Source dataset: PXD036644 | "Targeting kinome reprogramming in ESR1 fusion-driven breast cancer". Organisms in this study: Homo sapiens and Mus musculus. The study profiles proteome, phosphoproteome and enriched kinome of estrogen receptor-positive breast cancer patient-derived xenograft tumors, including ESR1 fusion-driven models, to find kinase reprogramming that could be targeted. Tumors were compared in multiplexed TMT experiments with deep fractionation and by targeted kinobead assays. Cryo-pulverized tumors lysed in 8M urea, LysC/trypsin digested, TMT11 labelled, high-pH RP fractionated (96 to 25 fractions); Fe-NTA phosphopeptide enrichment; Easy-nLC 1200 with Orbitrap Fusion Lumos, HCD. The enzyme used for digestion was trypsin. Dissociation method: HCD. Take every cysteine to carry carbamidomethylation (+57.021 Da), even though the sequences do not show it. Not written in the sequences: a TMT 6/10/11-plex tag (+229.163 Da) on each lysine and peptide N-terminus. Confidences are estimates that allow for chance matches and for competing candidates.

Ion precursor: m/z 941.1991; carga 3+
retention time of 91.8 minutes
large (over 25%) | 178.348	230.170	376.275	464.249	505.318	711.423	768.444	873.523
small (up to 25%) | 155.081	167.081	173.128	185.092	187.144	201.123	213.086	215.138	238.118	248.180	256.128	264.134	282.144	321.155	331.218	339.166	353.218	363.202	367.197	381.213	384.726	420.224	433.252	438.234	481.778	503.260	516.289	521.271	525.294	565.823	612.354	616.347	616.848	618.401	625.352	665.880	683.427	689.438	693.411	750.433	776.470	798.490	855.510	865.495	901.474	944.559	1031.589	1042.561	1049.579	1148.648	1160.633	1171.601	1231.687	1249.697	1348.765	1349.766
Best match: TPPSVGPPSVTVVTLESAPSALEK (confident, 99%)
Mods: only the fixed ones; Theoretical neutral mass: 2820.5890 Da; Mass error: -4.8 ppm; Backbone bonds with an ion: 18 of 23; Source protein: Msx2-interacting protein (SPEN, Q96T58); Position in protein: 1633-1656; Organism: Homo sapiens; Observed mass: 2820.575 Da
Peaks accounted for:
- int(GP), 155.081
- int(PS-H2O), 167.081
- int(VT-CO), 173.128
- int(PS), 185.092
- int(TL-CO), 187.144
- int(VT), 201.123
- int(TL), 215.138
- intact tag, 230.170
- int(SAP-H2O), 238.118
- int(SAP), 256.128
- int(PPS-H2O), 264.134
- int(PPS), 282.144
- b1, 331.218
- int(GPPS), 339.166
- y1, 376.275
- int(PPSV), 381.213
- int(PPSVG), 438.234
- y2, 505.318
- b4, 612.354
- y3, 618.401
- a5, 683.427
- y4, 689.438
- b5-H2O, 693.411
- b5, 711.423
- b6-H2O, 750.433
- b6, 768.444
- y5, 776.470
- y6-H2O, 855.510
- b7, 865.495
- y6, 873.523
- y7, 944.559
- y8, 1031.589
- b9, 1049.579
- b10, 1148.648
- y9, 1160.633
- b11-H2O, 1231.687
- b11, 1249.697
- b12, 1348.765
- b12 13C, 1349.766